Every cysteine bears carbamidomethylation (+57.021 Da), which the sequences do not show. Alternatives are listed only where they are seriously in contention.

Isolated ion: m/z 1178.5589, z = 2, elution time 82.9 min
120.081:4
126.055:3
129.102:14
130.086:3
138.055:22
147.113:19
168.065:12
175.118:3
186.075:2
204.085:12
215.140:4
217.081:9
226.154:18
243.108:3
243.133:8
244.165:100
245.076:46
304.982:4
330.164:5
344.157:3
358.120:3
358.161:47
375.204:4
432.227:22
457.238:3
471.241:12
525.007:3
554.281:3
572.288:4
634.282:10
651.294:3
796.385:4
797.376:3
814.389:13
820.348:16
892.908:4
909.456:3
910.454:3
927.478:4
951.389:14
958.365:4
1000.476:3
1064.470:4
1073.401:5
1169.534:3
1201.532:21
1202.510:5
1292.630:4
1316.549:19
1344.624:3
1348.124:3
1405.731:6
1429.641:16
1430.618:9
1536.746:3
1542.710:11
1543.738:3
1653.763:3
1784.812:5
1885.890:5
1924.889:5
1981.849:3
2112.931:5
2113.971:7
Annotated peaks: 147.11 [y1], 244.17 [y2], 375.20 [y3], 432.23 [y4], 634.28 [y6], 820.35 [y8], 951.39 [y9], 1064.47 [y10], 1201.53 [y11], 1316.55 [y12], 1429.64 [y13], 1542.71 [y14], 1784.81 [y16], 892.91 [y16++], 1885.89 [y17], 245.08 [b2], 358.16 [b3], 471.24 [b4], 572.29 [b5], 814.39 [b7], 927.48 [b8], 1292.63 [b11], 1405.73 [b12], 1536.75 [b13], 1924.89 [b17], 2112.93 [b19], 129.10 [y1-H2O], 130.09 [y1-NH3], 226.15 [y2-H2O], 1653.76 [y15-NH3], 554.28 [b5-H2O], 796.39 [b7-H2O], 797.38 [b7-NH3], 909.46 [b8-H2O], 910.45 [b8-NH3], 217.08 [a2], 330.16 [a3], 1169.53 [parent-H2O++], 215.14 [internal-LT], 243.11 [internal-NQ], 243.13 [internal-EL], 344.16 [internal-TNQ], 457.24 [internal-LTNQ]
Proposed sequence: DELLTNQLIDHLMGESDGMPK
Reliability: 99%
Alternatives: none found
Modifications: none; Elemental formula: C99H162N26O36S2; Calculated mass: 2355.1086 Da; Matched intensity: 82%; Bond coverage: 16 of 20; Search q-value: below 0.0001; Protein: WD repeat-containing protein 19 (Wdr19, Q3UGF1); Residues the ladder does not order: D1-E2, N6-Q7, G14-E15, S16-D17

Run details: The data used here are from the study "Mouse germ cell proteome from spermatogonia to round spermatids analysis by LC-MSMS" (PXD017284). The sample derives from Mus musculus. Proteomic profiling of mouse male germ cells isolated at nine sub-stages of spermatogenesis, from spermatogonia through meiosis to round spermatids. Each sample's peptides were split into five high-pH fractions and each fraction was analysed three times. Conditions of this sample: material: male germ cells; time: round spermatids; fraction: fraction 1. Digested with trypsin. Peptides were fragmented with HCD and the spectra were recorded on Q Exactive HF.